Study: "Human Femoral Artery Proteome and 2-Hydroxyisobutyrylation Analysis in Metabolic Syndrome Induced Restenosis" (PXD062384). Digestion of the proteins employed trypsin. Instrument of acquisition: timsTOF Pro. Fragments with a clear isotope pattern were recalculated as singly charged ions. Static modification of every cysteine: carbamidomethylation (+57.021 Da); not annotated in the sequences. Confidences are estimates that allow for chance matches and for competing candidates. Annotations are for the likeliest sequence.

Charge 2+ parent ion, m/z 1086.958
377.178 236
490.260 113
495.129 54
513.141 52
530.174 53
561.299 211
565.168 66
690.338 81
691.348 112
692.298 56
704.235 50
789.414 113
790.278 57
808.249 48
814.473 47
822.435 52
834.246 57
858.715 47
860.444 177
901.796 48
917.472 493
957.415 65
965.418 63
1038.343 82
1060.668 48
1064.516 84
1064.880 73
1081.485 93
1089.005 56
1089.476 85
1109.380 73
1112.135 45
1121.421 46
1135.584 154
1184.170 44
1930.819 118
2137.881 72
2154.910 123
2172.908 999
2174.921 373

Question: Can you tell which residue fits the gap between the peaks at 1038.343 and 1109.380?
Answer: Gap: 71.037 | Match: alanine (A) | Residue mass: 71.037

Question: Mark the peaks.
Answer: y3 +SDR at 377.178; y4 +I at 490.260; y5 +A at 561.299; y6 +E at 690.338; y7 +V at 789.414; y8 +A at 860.444; y9 +G at 917.472; y11 +AF at 1135.584; y18(2+) at 965.418; b9 at 1038.343; b10 +A at 1109.380; b5-H2O at 530.174; b8-H2O at 834.246; p at 2172.908

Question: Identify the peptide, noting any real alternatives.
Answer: DQGSCGSCWAFGAVEAISDR (prob. 0.99)